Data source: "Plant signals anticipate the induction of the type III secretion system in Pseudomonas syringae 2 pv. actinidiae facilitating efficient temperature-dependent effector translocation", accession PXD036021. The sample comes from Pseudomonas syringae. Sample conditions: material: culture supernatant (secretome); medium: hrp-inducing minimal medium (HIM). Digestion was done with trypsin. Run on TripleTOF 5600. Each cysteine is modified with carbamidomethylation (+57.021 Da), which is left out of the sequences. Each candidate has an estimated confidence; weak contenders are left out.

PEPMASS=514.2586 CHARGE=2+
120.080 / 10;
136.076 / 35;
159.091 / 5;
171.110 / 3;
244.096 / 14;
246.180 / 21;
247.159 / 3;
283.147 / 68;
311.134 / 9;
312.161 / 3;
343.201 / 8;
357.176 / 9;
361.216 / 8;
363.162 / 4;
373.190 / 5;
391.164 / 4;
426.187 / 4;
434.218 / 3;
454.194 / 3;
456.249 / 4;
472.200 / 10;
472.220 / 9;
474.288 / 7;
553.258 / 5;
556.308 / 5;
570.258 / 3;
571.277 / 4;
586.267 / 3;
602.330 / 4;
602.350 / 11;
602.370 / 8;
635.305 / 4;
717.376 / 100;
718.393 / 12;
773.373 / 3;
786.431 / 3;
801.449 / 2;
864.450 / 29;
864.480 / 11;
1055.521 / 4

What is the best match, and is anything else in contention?
YFDGALDVK (98%)

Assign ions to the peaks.
* 120.080 = F immonium
* 136.076 = Y immonium
* 246.180 = y2
* 283.147 = a2
* 311.134 = b2
* 343.201 = y3-H2O
* 357.176 = internal-DGAL
* 474.288 = y4
* 602.350 = y6
* 717.376 = y7
* 864.450 = y8

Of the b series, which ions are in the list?
b2.

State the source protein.
Carbohydrate porin (YA0595_16715, A0AAW4E2F2), residues 158 to 166 (other genes whose proteins hold it: 6).